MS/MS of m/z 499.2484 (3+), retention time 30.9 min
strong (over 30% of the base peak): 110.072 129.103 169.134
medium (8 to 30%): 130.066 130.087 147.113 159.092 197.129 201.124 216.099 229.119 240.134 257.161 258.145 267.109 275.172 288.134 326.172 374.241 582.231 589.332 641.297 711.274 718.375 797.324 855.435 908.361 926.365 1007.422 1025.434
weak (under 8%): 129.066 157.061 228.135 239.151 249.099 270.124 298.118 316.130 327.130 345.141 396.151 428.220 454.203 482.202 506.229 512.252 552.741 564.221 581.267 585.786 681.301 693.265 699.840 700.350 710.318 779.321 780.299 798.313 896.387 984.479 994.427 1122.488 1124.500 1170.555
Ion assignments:
147.11,y(1) +K
275.17,y(2) +Q
374.24,y(3) +V
589.33,y(5) +SQ
718.38,y(6) +E
855.44,y(7) +H
428.22,y(7) 2+
984.48,y(8) +E
1170.56,y(9) +W
585.79,y(9) 2+
699.84,y(11) 2+ +VE
197.13,b(2) +PV
326.17,b(3) +E
512.25,b(4) +W
641.30,b(5) +E
454.20,b(7) 2+ +HE
994.43,b(8) +S
1122.49,b(9) +Q
129.10,y(1)-H2O
130.09,y(1)-NH3
257.16,y(2)-H2O
258.15,y(2)-NH3
552.74,b(9)-H2O 2+
169.13,a(2)
201.12,int. VE-CO
216.10,int. SQ
228.14,int. QV
229.12,int. VE
249.10,int. EH-H2O
267.11,int. EH
288.13,int. EW-CO
298.12,int. EW-H2O
316.13,int. EW
327.13,int. ESQ-H2O
345.14,int. ESQ
396.15,int. EHE
482.20,int. HESQ
582.23,int. EWEH
110.07,imm H
159.09,imm W
ID: PVEWEHESQVQK
Certainty: 99%
Other candidates: nothing close
Formula: C66H98N18O22
Calculated mass: 1494.7103 Da
Mass error: +8.7 ppm
Intensity explained: 78%
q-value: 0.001
Measured neutral mass: 1494.723 Da
Specificity: one end was not made by the enzyme
Order not shown by the fragments: none

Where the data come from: Enzyme: trypsin. The spectra were recorded with HCD fragmentation.